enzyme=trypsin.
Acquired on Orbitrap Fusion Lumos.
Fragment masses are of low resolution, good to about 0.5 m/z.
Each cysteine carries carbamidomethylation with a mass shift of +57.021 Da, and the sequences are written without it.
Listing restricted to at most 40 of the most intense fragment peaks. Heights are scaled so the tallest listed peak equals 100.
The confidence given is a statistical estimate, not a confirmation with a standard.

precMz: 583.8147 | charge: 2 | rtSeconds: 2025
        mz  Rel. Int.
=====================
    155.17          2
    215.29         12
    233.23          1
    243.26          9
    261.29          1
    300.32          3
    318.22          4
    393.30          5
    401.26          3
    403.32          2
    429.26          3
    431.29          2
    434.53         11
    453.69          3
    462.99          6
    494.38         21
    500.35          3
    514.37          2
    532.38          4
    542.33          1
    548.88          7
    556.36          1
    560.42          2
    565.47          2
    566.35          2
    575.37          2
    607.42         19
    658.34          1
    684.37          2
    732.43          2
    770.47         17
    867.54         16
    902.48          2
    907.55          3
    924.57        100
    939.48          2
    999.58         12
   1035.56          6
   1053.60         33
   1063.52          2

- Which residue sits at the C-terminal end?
  R (arginine).

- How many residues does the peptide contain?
  Length: 10 residues.

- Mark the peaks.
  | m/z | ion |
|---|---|
| 215.29 | a2 |
| 243.26 | b2 |
| 300.32 | b3 |
| 393.30 | y3 |
| 434.53 | y7 2+ |
| 462.99 | y8 2+ |
| 494.38 | y4 |
| 532.38 | a5 |
| 542.33 | b5-H2O |
| 560.42 | b5 |
| 607.42 | y5 |
| 770.47 | y6 |
| 867.54 | y7 |
| 907.55 | y8-NH3 |
| 924.57 | y8 |
| 1035.56 | y9-H2O |
| 1053.60 | y9 |

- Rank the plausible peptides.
  IEGPYLTFAR
Assignment confidence: 99%